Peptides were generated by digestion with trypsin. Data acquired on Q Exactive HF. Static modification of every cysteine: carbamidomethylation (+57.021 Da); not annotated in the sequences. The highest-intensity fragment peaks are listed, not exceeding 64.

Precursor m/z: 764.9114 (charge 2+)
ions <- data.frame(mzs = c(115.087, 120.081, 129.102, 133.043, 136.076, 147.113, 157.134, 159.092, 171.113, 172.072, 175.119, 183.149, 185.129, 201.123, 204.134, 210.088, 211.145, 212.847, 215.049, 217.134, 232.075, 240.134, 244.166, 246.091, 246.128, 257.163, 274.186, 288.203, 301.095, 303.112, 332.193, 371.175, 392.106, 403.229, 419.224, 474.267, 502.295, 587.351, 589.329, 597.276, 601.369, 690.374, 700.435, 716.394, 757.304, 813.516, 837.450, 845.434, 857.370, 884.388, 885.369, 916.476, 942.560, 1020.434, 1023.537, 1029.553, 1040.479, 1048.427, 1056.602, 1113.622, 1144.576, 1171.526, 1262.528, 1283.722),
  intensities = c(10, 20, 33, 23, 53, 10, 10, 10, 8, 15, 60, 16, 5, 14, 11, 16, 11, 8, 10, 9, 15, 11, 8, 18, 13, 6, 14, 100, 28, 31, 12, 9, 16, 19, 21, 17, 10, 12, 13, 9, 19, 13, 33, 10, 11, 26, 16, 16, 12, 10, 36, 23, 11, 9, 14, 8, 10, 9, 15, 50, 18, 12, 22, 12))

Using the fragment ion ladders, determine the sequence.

At charge 2+, a precursor m/z of 764.9114 gives a neutral mass of 1527.808 Da.

Take water plus a proton (19.018) as the start and read the y series from the C-terminus:
y1 175.119: +156.101 = R
y2 288.203: +113.084 = L/I
y3 403.229: +115.026 = D
y4 502.295: +99.066 = V
y5 601.369: +99.074 = V
y6 700.435: +99.066 = V
y7 813.516: +113.081 = L/I
y8 942.560: +129.044 = E
y9 1056.602: +114.042 = N
y10 1113.622: +57.020 = G
y12 1283.722: +170.100 = tentatively A + V, or G + L/I, order unknown
Delta mass, final y ion to intact peptide (MH+): 245.09 = tentatively M + N, order unknown

b series from the N-terminal end, starting value H+ (1.007):
b2 246.091: +245.084 = tentatively M + N, order unknown
b3 303.112: +57.021 = G

b 303.112 plus y 1113.622 differs from the neutral mass plus two protons by 113.09 = L/I

Result: (245.084 Da)GLGNELVVVDLR, incomplete where a mass is shown. Leu and Ile weigh the same, so both are written L.

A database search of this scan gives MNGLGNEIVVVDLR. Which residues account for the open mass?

MN accounts for the 245.084 gap (calc. 245.083).
Whole peptide: calculated 1527.808 Da, measured 1527.808.

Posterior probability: 0.99
Explained peaks: 175.119 is y1+; 288.203 is y2+; 403.229 is y3+; 502.295 is y4+; 601.369 is y5+; 700.435 is y6+; 813.516 is y7+; 942.560 is y8+; 1056.602 is y9+; 1113.622 is y10+; 1283.722 is y12+; 246.091 is b2+; 303.112 is b3+